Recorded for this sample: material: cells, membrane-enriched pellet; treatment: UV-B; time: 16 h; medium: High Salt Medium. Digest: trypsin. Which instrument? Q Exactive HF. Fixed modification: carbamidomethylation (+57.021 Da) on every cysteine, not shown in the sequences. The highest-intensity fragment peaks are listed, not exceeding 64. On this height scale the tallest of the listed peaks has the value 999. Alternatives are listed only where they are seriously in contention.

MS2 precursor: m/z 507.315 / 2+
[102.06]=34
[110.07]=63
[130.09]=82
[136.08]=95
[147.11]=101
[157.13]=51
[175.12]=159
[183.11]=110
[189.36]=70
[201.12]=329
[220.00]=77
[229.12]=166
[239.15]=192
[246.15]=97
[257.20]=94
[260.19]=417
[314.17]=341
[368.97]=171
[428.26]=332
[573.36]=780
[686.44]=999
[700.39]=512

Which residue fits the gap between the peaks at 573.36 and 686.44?
The residue mass of leucine or isoleucine (L/I) is 113.08, which matches the gap of 113.08.

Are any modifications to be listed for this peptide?
None.

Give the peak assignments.
102.06 (a1), 130.09 (y1-NH3), 147.11 (y1), 201.12 (a2), 229.12 (b2), 314.17 (internal LAE), 573.36 (y5), 686.44 (y6)

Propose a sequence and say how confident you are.
EVVLAEILK
Confidence in the match: confident, 99%
Also possible: none found

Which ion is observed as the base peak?
It is y6 at m/z 686.44: the last 6 residues (LAEILK), charge 1+.

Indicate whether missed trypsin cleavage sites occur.
The peptide contains none.